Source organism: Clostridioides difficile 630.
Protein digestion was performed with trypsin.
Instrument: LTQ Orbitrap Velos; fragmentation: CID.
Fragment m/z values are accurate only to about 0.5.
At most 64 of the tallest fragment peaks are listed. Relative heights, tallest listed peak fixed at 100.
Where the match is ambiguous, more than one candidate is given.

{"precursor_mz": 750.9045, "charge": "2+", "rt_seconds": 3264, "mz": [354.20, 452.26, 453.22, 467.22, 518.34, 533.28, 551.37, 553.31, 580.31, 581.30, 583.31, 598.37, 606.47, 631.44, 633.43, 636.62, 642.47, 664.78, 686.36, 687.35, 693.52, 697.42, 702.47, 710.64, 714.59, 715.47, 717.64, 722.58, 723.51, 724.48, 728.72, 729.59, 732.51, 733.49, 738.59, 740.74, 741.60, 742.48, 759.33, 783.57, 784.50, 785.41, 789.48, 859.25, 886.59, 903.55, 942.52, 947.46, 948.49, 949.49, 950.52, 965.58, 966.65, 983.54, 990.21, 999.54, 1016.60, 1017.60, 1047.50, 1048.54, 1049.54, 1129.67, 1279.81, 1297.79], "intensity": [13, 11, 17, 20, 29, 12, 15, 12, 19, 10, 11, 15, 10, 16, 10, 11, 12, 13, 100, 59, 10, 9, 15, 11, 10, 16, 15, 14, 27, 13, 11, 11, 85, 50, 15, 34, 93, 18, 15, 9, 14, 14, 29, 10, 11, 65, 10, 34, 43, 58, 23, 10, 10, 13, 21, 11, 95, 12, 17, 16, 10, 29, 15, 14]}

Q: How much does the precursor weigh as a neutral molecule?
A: That works out to 1499.794 Da: (m/z − 1.00728) × 2.

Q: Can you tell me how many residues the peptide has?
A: Residues: 15.

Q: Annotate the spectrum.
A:
354.20,b4-H2O
452.26,y9 2+
467.22,b5-H2O
518.34,y5
580.31,b6-H2O
598.37,b6
631.44,y6
686.36,y14 2+
702.47,y7
741.60,precursor-H2O 2+
789.48,y8
903.55,y9
965.58,b10-H2O
983.54,b10
999.54,y10-NH3
1016.60,y10
1017.60,y10 M+1
1129.67,y11
1297.79,b13

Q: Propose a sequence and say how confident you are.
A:
1. ENGAILNSALSQVGK | confident, 99%

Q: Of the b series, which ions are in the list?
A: b6, b10 and b13.

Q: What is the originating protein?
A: Hydantoinase (CD630_17180, X1W3M5), residues 171 to 185.

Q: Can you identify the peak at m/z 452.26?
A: Identity of m/z 452.26: y9 2+ - the last 9 residues (NSALSQVGK), charge 2+.

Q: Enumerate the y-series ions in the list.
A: y5, y6, y7, y8, y9, y10, y11 and y14.